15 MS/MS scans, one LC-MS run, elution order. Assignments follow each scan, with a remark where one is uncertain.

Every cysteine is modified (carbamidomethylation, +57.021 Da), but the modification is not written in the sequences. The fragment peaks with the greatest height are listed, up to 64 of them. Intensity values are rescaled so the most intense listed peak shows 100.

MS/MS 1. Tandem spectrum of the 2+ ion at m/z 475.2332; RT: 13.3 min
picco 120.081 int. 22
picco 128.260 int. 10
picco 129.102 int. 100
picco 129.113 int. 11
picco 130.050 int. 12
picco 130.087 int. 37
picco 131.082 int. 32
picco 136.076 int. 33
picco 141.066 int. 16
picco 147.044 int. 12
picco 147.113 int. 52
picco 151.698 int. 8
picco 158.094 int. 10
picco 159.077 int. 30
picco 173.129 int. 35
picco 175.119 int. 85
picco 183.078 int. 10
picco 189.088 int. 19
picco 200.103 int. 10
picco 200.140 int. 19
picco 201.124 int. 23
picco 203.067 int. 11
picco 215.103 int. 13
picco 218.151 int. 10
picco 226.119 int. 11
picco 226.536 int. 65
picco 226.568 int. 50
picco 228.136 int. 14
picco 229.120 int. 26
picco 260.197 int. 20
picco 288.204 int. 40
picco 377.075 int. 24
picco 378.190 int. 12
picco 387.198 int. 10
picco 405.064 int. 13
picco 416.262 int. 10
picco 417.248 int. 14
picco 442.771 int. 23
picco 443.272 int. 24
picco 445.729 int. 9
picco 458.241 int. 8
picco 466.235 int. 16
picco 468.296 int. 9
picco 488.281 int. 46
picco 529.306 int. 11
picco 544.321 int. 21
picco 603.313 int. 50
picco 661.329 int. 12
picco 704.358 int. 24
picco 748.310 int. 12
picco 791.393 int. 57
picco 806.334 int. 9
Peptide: GTSTDAEIR
Match confidence: 99%
Precursor error: +0.6 ppm
Neutral mass: 948.452 Da
Ion assignments:
129.113,imm(R)
131.082,a2
141.066,b2-H2O
158.094,y1-NH3
159.077,b2
175.119,y1
288.204,y2
387.198,y7-H2O++
417.248,y3
488.281,y4
603.313,y5
704.358,y6
791.393,y7

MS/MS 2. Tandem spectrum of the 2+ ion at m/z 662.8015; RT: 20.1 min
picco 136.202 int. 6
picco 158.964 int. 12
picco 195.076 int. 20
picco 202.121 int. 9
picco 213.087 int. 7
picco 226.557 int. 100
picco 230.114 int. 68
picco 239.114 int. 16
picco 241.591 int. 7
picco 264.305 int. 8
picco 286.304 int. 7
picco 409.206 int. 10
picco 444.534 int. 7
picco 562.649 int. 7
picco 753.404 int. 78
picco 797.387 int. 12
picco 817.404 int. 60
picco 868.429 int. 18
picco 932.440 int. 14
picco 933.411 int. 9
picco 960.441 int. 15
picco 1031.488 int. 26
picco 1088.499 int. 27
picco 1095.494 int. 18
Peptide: TQYDPNNVM[Oxidation]AR
Match confidence: 90%
Precursor error: +0.5 ppm
Neutral mass: 1323.588 Da
Ion assignments:
202.121,a2
213.087,b2-NH3
230.114,b2
409.206,y7++
753.404,y7-CH4SO
817.404,y7
868.429,y8-CH4SO
932.440,y8
1095.494,y9

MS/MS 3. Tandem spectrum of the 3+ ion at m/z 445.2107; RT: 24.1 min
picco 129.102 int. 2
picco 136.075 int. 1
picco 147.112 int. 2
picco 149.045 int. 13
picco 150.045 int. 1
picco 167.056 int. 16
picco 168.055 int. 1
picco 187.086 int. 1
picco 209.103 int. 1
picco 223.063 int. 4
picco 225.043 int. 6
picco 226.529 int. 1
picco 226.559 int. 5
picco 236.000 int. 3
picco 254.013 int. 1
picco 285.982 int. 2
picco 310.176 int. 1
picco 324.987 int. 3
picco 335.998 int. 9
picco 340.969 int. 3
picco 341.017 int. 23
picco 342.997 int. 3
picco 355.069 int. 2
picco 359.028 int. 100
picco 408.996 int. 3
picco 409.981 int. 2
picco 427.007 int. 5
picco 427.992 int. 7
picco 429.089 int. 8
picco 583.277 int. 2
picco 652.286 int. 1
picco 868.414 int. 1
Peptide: AWAHDAVSGEYK
Match confidence: 90%
Precursor error: +0.3 ppm
Neutral mass: 1332.610 Da
Ion assignments:
129.102,y1-H2O
136.075,imm(Y)
147.112,y1
310.176,y2
583.277,y5
652.286,b6
868.414,y8

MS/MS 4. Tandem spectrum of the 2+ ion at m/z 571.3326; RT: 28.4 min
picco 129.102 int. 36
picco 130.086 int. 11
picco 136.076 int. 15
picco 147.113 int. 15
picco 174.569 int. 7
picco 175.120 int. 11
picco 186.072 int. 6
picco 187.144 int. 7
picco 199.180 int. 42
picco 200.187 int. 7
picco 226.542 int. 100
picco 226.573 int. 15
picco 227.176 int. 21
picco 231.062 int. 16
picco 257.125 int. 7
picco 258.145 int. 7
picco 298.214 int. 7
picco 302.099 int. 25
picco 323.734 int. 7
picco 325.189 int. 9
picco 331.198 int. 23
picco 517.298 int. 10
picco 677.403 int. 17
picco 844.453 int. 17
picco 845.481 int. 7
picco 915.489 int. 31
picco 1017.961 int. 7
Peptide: LLAAQQQLEK
Match confidence: 90%
Precursor error: +0.3 ppm
Neutral mass: 1140.651 Da
Ion assignments:
129.102,y1-H2O
130.086,y1-NH3
147.113,y1
199.180,a2
227.176,b2
258.145,y2-H2O
298.214,b3
517.298,y4
844.453,y7
915.489,y8

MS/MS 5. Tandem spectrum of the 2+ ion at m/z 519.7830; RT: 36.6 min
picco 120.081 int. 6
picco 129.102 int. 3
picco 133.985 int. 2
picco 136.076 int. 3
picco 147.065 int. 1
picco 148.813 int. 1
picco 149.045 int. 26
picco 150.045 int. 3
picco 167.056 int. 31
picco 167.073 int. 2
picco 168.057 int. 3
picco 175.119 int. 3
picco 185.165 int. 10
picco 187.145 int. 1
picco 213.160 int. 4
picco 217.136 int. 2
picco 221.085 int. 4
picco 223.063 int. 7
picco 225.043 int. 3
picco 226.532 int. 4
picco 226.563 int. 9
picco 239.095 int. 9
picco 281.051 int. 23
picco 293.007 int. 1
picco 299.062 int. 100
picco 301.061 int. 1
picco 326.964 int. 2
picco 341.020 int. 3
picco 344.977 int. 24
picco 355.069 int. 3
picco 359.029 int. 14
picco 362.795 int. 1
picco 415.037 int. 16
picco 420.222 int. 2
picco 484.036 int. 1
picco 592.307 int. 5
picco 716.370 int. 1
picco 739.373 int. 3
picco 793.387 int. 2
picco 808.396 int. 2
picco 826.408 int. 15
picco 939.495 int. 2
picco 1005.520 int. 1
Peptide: VLSFATGTSR
Match confidence: 90%
Precursor error: +0.9 ppm
Neutral mass: 1037.551 Da
Ion assignments:
120.081,imm(F)
175.119,y1
185.165,a2
213.160,b2
420.222,y4
592.307,y6
739.373,y7
808.396,y8-H2O
826.408,y8
939.495,y9

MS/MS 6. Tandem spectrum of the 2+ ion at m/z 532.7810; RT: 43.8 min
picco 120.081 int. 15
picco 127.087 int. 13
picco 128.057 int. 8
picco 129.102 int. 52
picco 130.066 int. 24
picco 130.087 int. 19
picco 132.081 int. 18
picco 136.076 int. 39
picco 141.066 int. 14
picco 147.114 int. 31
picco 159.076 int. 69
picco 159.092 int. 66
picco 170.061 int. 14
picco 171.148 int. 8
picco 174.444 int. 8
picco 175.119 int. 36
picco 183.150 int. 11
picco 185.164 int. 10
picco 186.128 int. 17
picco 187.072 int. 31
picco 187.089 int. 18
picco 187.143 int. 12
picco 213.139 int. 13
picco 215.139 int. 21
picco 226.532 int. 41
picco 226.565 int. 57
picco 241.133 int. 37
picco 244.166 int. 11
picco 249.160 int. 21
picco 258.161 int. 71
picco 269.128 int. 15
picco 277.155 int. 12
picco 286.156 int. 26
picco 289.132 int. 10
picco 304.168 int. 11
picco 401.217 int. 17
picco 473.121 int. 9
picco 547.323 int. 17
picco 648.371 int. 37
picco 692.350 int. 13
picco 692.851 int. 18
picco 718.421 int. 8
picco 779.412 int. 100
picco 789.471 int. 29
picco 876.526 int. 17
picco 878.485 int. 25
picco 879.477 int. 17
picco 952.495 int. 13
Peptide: WVMTTATVR
Match confidence: 99%
Precursor error: -0.9 ppm
Neutral mass: 1063.547 Da
Ion assignments:
159.092,imm(W)
175.119,y1
258.161,a2
286.156,b2
547.323,y5
648.371,y6
779.412,y7
878.485,y8

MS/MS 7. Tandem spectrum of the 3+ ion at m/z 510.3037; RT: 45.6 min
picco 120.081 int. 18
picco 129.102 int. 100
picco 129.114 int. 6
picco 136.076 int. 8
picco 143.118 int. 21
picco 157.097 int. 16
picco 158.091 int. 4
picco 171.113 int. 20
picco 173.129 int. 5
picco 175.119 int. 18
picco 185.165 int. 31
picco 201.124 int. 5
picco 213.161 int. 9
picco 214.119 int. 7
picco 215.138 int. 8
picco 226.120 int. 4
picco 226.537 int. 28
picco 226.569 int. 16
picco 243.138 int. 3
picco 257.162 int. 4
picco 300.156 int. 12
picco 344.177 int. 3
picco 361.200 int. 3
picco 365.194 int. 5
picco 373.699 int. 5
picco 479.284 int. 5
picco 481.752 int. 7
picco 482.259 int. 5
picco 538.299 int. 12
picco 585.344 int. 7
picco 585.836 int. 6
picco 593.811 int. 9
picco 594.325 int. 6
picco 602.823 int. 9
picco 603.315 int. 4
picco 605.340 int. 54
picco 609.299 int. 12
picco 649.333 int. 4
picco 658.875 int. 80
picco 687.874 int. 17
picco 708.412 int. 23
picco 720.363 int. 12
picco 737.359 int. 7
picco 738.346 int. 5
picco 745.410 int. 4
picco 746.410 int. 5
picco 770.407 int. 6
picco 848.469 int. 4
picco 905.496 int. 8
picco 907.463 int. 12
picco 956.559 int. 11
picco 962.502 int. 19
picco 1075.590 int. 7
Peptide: IVFGRPLSSQAVVR
Match confidence: 99%
Precursor error: +0.5 ppm
Neutral mass: 1527.889 Da
Ion assignments:
120.081,imm(F)
129.114,imm(R)
158.091,y1-NH3
175.119,y1
185.165,a2
213.161,b2
257.162,y2-NH3
361.200,int FGR
365.194,y7-NH3++
479.284,b9++
585.344,y11++
658.875,y12++
708.412,y13++
746.410,y7
956.559,y9
Probably mixed in: GVGLELGGKDPAYVR/3 at m/z 510.95, with b2 157.097, b3 214.119, y5 605.340, y7 848.469, y10 1075.590

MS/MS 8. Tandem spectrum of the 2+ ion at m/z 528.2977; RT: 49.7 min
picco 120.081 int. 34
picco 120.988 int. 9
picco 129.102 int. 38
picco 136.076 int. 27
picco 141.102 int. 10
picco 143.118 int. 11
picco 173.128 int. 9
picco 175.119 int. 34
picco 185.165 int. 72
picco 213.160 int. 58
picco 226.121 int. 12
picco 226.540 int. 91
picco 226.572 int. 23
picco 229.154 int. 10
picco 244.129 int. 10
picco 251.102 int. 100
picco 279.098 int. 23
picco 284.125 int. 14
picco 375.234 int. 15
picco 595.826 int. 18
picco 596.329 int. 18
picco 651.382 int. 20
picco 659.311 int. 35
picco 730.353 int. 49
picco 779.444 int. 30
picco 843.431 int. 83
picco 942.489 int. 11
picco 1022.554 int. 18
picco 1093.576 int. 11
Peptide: IVLATYYGR
Match confidence: 99%
Precursor error: -0.3 ppm
Neutral mass: 1054.581 Da
Ion assignments:
136.076,imm(Y)
175.119,y1
185.165,a2
213.160,b2
659.311,y5
730.353,y6
843.431,y7
942.489,y8
Probably mixed in: DYLPADKQYLVTR/3 at m/z 527.95, with b2 279.098, y3 375.234, y5 651.382, y6 779.444, y8 1022.554

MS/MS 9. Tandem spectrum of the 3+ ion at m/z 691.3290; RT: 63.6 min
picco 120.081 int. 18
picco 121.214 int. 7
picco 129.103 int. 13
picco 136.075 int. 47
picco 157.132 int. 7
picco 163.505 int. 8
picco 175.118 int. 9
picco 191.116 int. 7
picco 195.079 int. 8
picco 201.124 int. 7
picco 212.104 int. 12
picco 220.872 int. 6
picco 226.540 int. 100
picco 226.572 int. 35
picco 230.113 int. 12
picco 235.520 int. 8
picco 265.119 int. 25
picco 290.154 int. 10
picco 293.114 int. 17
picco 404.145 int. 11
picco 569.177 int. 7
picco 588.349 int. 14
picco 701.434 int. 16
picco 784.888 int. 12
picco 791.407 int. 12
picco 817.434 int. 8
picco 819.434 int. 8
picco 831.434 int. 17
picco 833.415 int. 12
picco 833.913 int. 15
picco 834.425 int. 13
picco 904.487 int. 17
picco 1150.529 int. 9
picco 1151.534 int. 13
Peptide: YENPGFYEQILKDNEGR
Match confidence: 90%
Precursor error: +0.2 ppm
Neutral mass: 2070.965 Da
Ion assignments:
120.081,imm(F)
136.075,imm(Y)
175.118,y1
265.119,a2
293.114,b2
784.888,y13++
831.434,y7
833.415,y14++
833.913,y14++ M+1

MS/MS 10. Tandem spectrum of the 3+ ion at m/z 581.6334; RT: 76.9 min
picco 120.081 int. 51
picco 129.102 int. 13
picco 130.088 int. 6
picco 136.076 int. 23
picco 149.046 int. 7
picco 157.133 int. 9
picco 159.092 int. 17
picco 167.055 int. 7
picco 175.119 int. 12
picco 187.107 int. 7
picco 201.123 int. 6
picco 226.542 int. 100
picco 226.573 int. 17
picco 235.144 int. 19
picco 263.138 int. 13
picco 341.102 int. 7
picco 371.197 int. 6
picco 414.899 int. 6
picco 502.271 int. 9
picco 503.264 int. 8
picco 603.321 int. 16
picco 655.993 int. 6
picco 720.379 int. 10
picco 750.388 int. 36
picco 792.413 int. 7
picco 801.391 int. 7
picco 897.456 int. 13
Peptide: YVVEGANLFFTQQAR
Match confidence: 90%
Precursor error: -0.2 ppm
Neutral mass: 1741.878 Da
Ion assignments:
120.081,imm(F)
136.076,imm(Y)
175.119,y1
235.144,a2
263.138,b2
502.271,y4
603.321,y5
750.388,y6
897.456,y7

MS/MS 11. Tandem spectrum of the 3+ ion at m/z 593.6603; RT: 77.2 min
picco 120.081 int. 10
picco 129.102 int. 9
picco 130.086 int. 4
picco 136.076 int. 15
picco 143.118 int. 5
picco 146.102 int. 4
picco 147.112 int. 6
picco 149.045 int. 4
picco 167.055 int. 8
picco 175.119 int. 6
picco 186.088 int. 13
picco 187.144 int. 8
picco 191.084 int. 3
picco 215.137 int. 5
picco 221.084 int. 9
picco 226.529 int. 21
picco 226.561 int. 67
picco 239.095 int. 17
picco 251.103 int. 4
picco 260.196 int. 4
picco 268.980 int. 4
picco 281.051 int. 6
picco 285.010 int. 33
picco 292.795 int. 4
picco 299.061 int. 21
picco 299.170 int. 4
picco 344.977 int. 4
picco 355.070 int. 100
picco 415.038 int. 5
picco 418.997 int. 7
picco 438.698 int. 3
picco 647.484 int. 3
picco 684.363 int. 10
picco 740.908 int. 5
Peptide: ANILSISRDDLASYIK
Match confidence: 90%
Precursor error: +0.9 ppm
Neutral mass: 1777.959 Da
Ion assignments:
129.102,y1-H2O
130.086,y1-NH3
136.076,imm(Y)
147.112,y1
186.088,b2
260.196,y2
299.170,b3
684.363,y12++
740.908,y13++

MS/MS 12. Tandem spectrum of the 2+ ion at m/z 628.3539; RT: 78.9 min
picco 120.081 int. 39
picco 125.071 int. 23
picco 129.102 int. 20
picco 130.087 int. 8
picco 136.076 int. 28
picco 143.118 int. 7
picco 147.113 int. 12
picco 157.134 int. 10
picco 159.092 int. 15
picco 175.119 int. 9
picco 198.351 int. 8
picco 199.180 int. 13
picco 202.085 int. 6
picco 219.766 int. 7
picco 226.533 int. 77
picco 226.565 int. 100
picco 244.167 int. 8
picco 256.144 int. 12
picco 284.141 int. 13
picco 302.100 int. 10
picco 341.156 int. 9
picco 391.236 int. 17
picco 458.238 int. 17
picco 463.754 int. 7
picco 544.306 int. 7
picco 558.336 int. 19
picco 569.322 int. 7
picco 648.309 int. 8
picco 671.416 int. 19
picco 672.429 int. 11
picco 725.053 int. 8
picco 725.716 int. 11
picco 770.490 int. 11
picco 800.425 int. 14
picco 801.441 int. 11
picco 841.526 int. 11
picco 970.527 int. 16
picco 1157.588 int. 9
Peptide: DGELAVLGVVGAR
Match confidence: 90%
Precursor error: +0.0 ppm
Neutral mass: 1254.693 Da
Ion assignments:
175.119,y1
302.100,b3
558.336,y6
671.416,y7
770.490,y8
841.526,y9

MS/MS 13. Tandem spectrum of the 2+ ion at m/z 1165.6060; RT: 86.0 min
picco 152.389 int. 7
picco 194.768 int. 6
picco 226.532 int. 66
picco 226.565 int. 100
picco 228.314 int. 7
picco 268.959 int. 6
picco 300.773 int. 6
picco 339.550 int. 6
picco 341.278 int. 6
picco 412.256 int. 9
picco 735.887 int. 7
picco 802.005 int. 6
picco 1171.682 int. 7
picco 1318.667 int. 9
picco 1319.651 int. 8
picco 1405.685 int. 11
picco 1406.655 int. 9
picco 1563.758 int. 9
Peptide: LINALLESASGPNGTLTMGDISR
Match confidence: 60%
Neutral mass: 2329.197 Da
Ion assignments:
412.256,b4
1318.667,y13
1405.685,y14
1563.758,y16

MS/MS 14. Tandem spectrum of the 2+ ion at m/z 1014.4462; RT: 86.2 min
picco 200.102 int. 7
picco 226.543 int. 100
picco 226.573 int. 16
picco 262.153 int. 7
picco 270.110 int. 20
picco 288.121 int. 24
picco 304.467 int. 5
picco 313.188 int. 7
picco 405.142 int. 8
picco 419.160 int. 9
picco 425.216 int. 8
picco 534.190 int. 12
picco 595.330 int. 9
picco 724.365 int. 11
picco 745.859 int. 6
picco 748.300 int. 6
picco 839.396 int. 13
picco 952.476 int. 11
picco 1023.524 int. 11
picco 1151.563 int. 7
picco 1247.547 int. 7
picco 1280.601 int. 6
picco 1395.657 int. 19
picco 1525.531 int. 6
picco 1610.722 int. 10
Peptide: [Acetyl]-SSAMDVDEQAIDEGLYSR
Match confidence: 99%
Precursor error: -0.6 ppm
Neutral mass: 2026.878 Da
Ion assignments:
200.102,int QA
262.153,y2
270.110,b3-H2O
288.121,b3
313.188,int QAI
419.160,b4
425.216,y3
534.190,b5
595.330,y5
724.365,y6
748.300,b7
839.396,y7
952.476,y8
1023.524,y9
1151.563,y10
1280.601,y11
1395.657,y12

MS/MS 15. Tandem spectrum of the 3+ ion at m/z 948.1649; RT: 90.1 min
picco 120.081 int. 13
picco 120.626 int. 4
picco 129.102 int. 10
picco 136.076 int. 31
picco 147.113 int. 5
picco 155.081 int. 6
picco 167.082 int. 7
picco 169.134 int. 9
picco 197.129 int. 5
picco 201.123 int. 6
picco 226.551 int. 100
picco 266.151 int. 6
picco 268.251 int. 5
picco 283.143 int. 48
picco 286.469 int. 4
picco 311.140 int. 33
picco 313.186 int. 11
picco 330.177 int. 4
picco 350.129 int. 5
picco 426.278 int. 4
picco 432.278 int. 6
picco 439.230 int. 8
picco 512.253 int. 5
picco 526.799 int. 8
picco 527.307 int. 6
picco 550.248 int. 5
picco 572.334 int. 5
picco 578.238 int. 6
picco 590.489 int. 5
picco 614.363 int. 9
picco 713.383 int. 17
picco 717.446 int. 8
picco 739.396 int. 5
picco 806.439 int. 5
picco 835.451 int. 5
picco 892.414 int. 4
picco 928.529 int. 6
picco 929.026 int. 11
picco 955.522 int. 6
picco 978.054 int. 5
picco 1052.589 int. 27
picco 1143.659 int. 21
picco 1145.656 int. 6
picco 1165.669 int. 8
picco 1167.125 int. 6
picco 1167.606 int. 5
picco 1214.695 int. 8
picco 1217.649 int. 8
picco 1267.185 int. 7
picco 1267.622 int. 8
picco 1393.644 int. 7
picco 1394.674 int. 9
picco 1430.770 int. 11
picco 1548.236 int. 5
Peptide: YFVTFDDVPSKITDAPVTETAIATLK
Match confidence: 90%
Precursor error: +1.4 ppm
Neutral mass: 2841.473 Da
Ion assignments:
120.081,imm(F)
129.102,y1-H2O
136.076,imm(Y)
147.113,y1
283.143,a2
311.140,b2
313.186,int PSK
432.278,y4
572.334,y11++
717.446,y7
928.529,y18++
929.026,y18++ M+1
978.054,y19++
1143.659,y11
1214.695,y12
1430.770,y14

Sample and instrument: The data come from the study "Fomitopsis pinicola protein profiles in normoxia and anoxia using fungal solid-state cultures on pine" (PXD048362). Taxonomy: Fomitopsis pinicola. Proteins were subjected to digestion with trypsin. Spectra were acquired on Orbitrap Exploris 480.